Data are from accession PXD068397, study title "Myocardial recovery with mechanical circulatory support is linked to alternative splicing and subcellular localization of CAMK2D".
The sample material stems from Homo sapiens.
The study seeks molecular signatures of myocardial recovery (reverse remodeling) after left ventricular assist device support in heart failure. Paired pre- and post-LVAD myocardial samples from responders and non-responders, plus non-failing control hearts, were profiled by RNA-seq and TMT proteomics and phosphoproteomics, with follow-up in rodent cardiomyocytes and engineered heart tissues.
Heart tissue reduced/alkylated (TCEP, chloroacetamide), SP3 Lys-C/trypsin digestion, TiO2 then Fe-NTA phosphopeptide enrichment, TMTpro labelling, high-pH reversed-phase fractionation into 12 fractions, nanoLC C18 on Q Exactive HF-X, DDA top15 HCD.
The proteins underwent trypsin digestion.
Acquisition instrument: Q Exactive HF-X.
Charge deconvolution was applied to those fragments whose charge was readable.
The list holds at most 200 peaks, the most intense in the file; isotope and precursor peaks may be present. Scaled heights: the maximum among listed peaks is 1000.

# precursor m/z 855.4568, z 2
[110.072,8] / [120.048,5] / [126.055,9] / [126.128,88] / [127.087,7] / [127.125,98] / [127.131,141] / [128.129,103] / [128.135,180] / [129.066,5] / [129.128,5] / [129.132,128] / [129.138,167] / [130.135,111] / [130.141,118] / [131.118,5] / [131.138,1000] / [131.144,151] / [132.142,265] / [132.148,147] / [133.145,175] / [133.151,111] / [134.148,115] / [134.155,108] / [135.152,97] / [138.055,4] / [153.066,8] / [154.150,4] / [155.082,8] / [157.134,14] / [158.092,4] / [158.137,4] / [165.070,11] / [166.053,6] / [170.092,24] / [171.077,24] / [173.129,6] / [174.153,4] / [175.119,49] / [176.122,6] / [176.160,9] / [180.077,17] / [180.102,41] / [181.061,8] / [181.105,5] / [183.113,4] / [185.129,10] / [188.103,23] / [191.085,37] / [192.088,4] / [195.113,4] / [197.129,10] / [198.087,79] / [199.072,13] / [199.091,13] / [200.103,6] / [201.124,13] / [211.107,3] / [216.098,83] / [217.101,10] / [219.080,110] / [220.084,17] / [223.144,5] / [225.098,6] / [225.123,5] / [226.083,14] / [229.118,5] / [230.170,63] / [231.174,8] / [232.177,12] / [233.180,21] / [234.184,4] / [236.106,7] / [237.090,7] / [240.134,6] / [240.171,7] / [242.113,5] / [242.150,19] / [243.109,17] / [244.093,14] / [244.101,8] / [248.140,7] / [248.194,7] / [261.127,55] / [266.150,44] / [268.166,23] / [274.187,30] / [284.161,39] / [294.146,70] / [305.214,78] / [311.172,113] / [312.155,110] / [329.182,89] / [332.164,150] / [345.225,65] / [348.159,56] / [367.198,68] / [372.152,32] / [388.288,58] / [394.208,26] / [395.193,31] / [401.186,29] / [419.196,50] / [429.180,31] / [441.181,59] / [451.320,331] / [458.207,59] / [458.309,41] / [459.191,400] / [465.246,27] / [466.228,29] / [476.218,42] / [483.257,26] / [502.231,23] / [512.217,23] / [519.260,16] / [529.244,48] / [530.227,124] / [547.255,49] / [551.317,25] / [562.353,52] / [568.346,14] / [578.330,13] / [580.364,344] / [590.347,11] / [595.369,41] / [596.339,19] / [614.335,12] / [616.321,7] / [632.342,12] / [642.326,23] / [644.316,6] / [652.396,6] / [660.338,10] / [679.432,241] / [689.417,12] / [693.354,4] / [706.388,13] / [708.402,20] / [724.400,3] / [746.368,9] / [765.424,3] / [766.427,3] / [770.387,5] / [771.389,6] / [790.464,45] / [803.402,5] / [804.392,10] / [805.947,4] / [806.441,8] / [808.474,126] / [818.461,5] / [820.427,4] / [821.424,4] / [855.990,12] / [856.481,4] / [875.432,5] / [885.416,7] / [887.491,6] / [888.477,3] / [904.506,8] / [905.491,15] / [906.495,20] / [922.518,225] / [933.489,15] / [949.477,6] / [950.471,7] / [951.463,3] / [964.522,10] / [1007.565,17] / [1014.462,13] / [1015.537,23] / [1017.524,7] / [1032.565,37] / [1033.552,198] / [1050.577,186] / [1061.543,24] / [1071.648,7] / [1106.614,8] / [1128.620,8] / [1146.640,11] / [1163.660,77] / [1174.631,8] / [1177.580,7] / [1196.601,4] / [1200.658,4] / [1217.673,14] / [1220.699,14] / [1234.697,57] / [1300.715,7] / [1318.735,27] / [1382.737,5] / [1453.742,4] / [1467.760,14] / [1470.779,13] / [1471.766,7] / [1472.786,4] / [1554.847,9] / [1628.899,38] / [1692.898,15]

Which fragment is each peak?
451.320 = y1, 580.364 = y2, 679.432 = y3, 808.474 = y4, 922.518 = y5, 1050.577 = y6, 1163.660 = y7, 1234.697 = y8, 216.098 = b2, 329.182 = b3, 476.218 = b4, 547.255 = b5, 660.338 = b6, 562.353 = y2-H2O, 790.464 = y4-H2O, 904.506 = y5-H2O, 905.491 = y5-NH3, 1032.565 = y6-H2O, 1033.552 = y6-NH3, 1146.640 = y7-NH3, 1217.673 = y8-NH3, 198.087 = b2-H2O, 199.072 = b2-NH3, 311.172 = b3-H2O, 312.155 = b3-NH3, 458.207 = b4-H2O, 459.191 = b4-NH3, 483.257 = b5-CH4SO, 529.244 = b5-H2O, 530.227 = b5-NH3, 596.339 = b6-CH4SO, 642.326 = b6-H2O, 724.400 = b7-CH4SO, 770.387 = b7-H2O, 885.416 = b8-NH3, 1014.462 = b9-NH3, 188.103 = a2, 519.260 = a5, 632.342 = a6, 157.134 = internal AI-CO, 173.129 = internal SI-CO, 183.113 = internal SI-H2O, 185.129 = internal AI, 191.085 = internal M[Oxidation]A-CO, 201.124 = internal SI, 211.107 = internal EV-H2O, 219.080 = internal M[Oxidation]A, 226.083 = internal NE-H2O, 229.118 = internal EV, 242.150 = internal IQ, 243.109 = internal QN, 244.093 = internal NE, 261.127 = internal IM[Oxidation], 332.164 = internal IM[Oxidation]A, 348.159 = internal SIM[Oxidation], 372.152 = internal QNE, 419.196 = internal SIM[Oxidation]A, 305.214 = intact tag, 126.128 = reporter, 127.125 = reporter, 127.131 = reporter, 128.129 = reporter, 128.135 = reporter, 129.128 = reporter, 129.132 = reporter, 129.138 = reporter, 130.135 = reporter, 130.141 = reporter, 131.138 = reporter, 131.144 = reporter, 132.142 = reporter, 132.148 = reporter, 133.145 = reporter, 133.151 = reporter, 134.148 = reporter, 134.155 = reporter, 135.152 = reporter, 158.137 = internal AI-CO+i, 192.088 = internal M[Oxidation]A-CO+i, 199.091 = b2-H2O+i, 217.101 = b2+i, 220.084 = internal M[Oxidation]A+i

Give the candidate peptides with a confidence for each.
  QSIM[Oxidation]AIQNEVEK[TMTpro]	almost certain

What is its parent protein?
Alpha-actinin-2 (ACTN2, P35609), residues 573 to 584.

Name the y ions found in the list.
y1, y2, y3, y4, y5, y6, y7 and y8.